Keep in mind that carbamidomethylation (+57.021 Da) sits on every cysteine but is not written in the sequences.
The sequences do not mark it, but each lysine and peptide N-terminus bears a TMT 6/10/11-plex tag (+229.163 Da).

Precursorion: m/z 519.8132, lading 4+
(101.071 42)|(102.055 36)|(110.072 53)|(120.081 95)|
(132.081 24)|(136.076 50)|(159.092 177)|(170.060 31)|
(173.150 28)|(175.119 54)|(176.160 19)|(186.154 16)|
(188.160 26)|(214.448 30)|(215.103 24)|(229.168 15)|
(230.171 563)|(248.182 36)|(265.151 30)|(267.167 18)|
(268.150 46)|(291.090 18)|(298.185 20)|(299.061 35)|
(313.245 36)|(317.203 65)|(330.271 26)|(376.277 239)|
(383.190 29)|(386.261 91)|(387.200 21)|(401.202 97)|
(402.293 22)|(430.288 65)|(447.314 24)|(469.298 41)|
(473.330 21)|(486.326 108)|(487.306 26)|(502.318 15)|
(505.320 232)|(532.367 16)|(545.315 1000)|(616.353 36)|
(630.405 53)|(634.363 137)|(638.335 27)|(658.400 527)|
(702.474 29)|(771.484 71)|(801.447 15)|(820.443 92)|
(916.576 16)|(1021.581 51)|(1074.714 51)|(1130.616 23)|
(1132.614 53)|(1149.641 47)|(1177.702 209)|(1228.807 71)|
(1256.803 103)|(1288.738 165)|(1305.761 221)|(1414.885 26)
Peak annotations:
  376.28 y1 +K
  505.32 y2 +E
  634.36 y3 +E
  820.44 y4 +W
  1177.70 y5 +K
  1305.76 y6 +Q
  317.20 b1 +S
  430.29 b2 +I
  545.32 b3 +D
  658.40 b4 +L
  771.48 b5 +I
  1256.80 b7 +QK
  487.31 y2-18
  616.35 y3-18
  1288.74 y6-17
  402.29 a2
  630.41 a4
  1228.81 a7
  486.33 int(QK)
  801.45 int(QKWE)
  101.07 imm Q
  102.06 imm E
  159.09 imm W
  230.17 whole tag
Likeliest peptide: SIDLIQKWEEK, probability 0.99
Mods: only the fixed ones | Theoretical neutral mass: 2075.2235 Da | Precursor mass error: +0.1 ppm | Intensity explained: 75% | Cleavages seen: 10 of 10 | Source protein: Choline-phosphate cytidylyltransferase A (PCYT1A, P49585) | Location: 271-281 | Organism: Homo sapiens | Residues the ladder does not order: none

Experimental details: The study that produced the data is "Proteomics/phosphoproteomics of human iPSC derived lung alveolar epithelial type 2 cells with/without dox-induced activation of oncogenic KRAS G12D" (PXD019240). Taxon: Homo sapiens. Experimental condition: strain: iPSC line with NKX2-1 GFP and SFTPC tdTomato reporters; material: iPSC-derived alveolar epithelial type 2 cells; genotype: doxycycline-inducible KRAS G12D in AAVS1; extract: whole proteome; tmt mix: doxycycline vs vehicle. Proteins were subjected to digestion with trypsin. Instrument | Q Exactive HF-X. Peaks come from MaxQuant's processed lists, in which most multiply charged fragments are given as 1+.